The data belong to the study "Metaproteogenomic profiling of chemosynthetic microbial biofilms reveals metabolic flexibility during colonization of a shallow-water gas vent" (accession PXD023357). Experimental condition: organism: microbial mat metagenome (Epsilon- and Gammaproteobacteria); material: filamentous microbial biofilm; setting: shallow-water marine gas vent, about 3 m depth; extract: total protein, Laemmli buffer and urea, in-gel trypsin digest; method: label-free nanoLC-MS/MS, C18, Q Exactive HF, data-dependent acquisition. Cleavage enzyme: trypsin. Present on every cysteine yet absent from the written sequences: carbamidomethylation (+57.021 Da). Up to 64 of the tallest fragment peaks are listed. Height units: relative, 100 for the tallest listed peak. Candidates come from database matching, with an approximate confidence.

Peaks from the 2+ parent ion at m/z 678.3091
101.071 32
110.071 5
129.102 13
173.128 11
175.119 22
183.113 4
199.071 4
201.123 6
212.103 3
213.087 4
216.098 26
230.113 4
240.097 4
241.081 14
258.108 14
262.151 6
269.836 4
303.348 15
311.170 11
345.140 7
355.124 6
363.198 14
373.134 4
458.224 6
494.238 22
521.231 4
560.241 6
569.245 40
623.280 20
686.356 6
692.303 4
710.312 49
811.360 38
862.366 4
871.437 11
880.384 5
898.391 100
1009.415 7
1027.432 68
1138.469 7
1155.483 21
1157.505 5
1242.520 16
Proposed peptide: unknown